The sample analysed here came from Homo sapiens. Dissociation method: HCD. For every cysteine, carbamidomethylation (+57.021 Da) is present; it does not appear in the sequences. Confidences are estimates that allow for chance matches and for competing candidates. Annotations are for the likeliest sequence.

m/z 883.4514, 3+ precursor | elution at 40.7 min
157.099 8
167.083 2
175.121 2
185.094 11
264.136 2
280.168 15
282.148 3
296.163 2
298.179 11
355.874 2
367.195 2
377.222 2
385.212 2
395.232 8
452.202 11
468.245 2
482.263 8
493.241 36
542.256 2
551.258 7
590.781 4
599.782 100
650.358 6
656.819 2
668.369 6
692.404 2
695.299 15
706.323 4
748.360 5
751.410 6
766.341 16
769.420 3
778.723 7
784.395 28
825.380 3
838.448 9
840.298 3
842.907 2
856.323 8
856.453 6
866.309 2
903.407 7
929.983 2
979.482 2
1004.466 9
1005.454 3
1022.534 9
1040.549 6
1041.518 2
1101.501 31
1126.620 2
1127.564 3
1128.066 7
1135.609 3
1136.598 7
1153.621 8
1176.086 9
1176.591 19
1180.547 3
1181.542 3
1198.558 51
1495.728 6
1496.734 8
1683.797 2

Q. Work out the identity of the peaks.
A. 175.12 y1 +R | 493.24 y5 | 695.30 y7 +SD | 766.34 y8 +A | 903.41 y9 +H | 452.20 y9^2 | 1101.50 y11 +PT | 551.26 y11^2 | 1198.56 y12 +P | 599.78 y12^2 | 1495.73 y15 +PSL | 748.36 y15^2 | 1683.80 y17 +TS | 1127.56 y23^2 | 1176.09 y24^2 +P | 784.40 y24^3 | 185.09 b2 +SP | 298.18 b3 +L | 395.23 b4 +P | 692.40 b7 +PSL | 1153.62 b12 | 542.26 y11-18^2 | 1180.55 y12-18 | 590.78 y12-18^2 | 167.08 b2-18 | 280.17 b3-18 | 377.22 b4-18 | 1135.61 b12-18 | 157.10 a2 | 264.14 internal PPS-18 | 282.15 internal PPS | 296.16 internal PPT | 385.21 internal PSLS | 482.26 internal PPSLS | 1128.07 y23^2 iso1 | 1176.59 y24^2 iso1 | 1181.54 y12-18 iso1 | 1496.73 y15 iso1

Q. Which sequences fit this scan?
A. SPLPPSLSSVTSPSLPPTHASDSGSSR
Reliability: high
Could also be: none found